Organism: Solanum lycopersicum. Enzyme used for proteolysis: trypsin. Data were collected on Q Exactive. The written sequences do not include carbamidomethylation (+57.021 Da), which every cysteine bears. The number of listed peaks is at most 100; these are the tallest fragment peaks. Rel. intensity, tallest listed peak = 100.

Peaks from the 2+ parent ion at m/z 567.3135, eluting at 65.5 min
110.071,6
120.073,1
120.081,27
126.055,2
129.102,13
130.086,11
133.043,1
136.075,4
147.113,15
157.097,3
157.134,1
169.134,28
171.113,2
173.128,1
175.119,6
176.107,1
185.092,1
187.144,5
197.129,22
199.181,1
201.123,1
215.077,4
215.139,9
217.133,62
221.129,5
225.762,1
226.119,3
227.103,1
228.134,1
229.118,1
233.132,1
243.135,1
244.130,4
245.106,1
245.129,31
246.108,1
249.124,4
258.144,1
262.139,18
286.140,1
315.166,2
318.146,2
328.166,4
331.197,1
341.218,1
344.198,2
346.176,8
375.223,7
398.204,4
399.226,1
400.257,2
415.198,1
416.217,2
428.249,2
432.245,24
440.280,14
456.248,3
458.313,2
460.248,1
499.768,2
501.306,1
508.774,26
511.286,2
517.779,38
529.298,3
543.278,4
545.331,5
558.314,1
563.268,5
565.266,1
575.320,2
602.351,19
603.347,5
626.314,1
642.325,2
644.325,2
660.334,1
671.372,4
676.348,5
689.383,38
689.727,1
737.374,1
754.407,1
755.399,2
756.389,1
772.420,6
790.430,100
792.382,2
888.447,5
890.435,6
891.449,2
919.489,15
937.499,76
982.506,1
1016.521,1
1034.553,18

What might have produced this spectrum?
VPFTSGLGLDK, probability 99%

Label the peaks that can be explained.
immonium F 120.08 | y1-H2O 129.10 | y1-NH3 130.09 | y1 147.11 | a2 169.13 | internal GL 171.11 | b2 197.13 | internal LD-CO 201.12 | internal PF-CO 217.13 | internal FT-CO 221.13 | internal GLG 228.13 | internal LD 229.12 | y2-H2O 244.13 | internal PF 245.13 | internal TSG 246.11 | internal FT 249.12 | internal SGL 258.14 | y2 262.14 | internal GLD 286.14 | internal SGLG 315.17 | internal PFT-H2O 328.17 | internal GLGL 341.22 | b3 344.20 | internal PFT 346.18 | y3 375.22 | internal LGLD 399.23 | y4 432.25 | y9-H2O++ 460.25 | y10-H2O++ 508.77 | y10++ 517.78 | y5 545.33 | precursor-H2O++ 558.31 | y6 602.35 | y7-H2O 671.37 | y7 689.38 | y8-H2O 772.42 | y8 790.43 | y9-H2O 919.49 | y9 937.50 | y10 1034.55

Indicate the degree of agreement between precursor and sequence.
Calculated m/z 567.3137 implies an error of -0.3 ppm.